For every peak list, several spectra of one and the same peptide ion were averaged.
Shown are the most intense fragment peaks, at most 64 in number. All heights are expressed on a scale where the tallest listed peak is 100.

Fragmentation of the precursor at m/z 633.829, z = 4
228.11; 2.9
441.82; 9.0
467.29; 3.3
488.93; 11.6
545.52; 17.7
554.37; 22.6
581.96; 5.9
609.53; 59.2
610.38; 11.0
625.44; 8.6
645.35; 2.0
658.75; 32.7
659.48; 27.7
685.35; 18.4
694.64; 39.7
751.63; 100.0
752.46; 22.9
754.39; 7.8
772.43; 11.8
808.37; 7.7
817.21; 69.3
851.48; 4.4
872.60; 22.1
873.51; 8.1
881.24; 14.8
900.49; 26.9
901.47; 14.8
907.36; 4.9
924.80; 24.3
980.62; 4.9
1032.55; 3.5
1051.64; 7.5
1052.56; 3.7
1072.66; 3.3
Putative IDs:
* VRPNSMSQMNAVQLYRPSVAQR [90%]
Mods: none
Calculated monoisotopic mass: 2531.2849 Da
Share of listed intensity explained: 62%
Cleavages seen: 9 of 21
Order not shown by the fragments: V1-N4, A11-Q13, Y15-R22
Identified fragments: [(228.11, "a2"), (467.29, "b4"), (488.93, "y8(2+)"), (545.52, "y9(2+)"), (554.37, "b5"), (685.35, "b6"), (694.64, "y12(2+)"), (751.63, "y13(2+)"), (754.39, "b7-H2O"), (772.43, "b7"), (817.21, "y14(2+)"), (851.48, "b15-H2O(2+)"), (881.24, "y15(2+)"), (900.49, "b8"), (901.47, "b8 isotope"), (924.80, "y16(2+)"), (1072.66, "y9-NH3")]

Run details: Source species: Escherichia coli. The experiment used HCD for fragmentation. Fragment m/z values are accurate only to about 0.5.